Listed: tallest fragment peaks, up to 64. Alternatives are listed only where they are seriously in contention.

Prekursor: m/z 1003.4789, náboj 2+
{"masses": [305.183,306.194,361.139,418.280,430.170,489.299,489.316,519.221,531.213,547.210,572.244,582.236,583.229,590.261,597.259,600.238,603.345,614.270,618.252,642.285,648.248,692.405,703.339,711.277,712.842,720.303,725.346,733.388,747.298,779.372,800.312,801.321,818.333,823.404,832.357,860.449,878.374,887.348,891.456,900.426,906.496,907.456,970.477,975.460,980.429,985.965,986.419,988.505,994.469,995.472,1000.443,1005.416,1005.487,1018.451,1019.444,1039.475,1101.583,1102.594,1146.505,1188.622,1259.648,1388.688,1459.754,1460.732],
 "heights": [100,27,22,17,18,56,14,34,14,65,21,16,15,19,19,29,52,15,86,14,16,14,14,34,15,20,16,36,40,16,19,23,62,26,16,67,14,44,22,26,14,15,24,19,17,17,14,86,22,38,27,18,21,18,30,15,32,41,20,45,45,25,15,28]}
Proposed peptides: {"STGDWAEASLQQENAITGK": "almost certain, 99%"}
Modifications: none
Molecular formula: C84H132N24O33
Intensity explained: 63%
Bond coverage: 11 of 18
Species: Homo sapiens
Measured neutral mass: 2004.943 Da
Order not shown by the fragments: S1-D4, Q12-E13, A15-I16, T17-K19
Fragment annotation: 305.183 y3; 361.139 b4; 430.170 int GDWA; 489.299 y5; 519.221 a5; 547.210 b5; 590.261 a6; 600.238 b6-18; 603.345 y6; 618.252 b6; 747.298 b7; 800.312 b8-18; 818.333 b8; 823.404 y15(2+); 860.449 y8; 887.348 b9-18; 900.426 y17-18(2+); 970.477 y9-18; 988.505 y9; 994.469 p-18(2+); 1000.443 b10-18; 1018.451 b10; 1101.583 y10; 1102.594 y10+i; 1146.505 b11; 1188.622 y11; 1259.648 y12; 1388.688 y13; 1459.754 y14

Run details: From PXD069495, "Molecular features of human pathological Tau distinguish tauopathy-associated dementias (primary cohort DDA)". Source organism: Homo sapiens. Experimental condition: material: cerebral cortex; clinical group: chronic traumatic encephalopathy; extract: sarkosyl-insoluble fraction. Proteins were digested with trypsin. The measurements were made on timsTOF Pro.